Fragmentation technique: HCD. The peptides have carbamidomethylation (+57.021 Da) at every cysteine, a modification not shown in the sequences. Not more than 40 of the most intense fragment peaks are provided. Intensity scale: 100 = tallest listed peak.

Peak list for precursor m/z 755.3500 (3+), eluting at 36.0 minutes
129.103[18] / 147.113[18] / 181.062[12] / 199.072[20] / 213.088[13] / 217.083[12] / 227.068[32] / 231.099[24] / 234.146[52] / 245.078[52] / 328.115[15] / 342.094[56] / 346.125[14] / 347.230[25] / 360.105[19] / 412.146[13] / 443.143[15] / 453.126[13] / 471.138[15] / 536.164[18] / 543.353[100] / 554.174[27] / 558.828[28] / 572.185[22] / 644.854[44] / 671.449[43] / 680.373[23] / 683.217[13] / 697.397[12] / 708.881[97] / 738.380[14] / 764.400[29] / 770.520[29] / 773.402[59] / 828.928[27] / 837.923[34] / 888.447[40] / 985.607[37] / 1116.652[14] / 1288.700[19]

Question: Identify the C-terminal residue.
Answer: K (lysine).

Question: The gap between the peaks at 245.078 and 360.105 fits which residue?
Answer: The peaks are 115.027 apart, matching aspartate (D) with residue mass 115.027.

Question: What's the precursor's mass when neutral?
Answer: In daltons, 2263.028, from (m/z − 1.00728) × 3.

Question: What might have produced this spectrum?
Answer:
#1 EDDETEEGAGDMSQVKPVLSK 99%

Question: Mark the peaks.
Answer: 129.103 [y1-H2O], 147.113 [y1], 213.088 [int. ET-H2O], 217.083 [a2], 227.068 [b2-H2O], 231.099 [int. ET], 234.146 [y2], 245.078 [b2], 328.115 [int. DET-H2O], 342.094 [b3-H2O], 346.125 [int. DET], 347.230 [y3], 360.105 [b3], 471.138 [b4-H2O], 543.353 [y5], 558.828 [y10++], 572.185 [b5-H2O], 644.854 [y12++], 671.449 [y6], 680.373 [y13++], 708.881 [y14++], 764.400 [y15-H2O++], 770.520 [y7], 773.402 [y15++], 828.928 [y16-H2O++], 837.923 [y16++], 888.447 [y17++], 985.607 [y9], 1116.652 [y10], 1288.700 [y12]

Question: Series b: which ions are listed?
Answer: b2 and b3.

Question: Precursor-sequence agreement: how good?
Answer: With a calculated m/z of 755.3460, the error comes to +5.3 ppm.

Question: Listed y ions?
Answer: y1, y2, y3, y5, y6, y7, y9, y10, y12, y13, y14, y15, y16 and y17.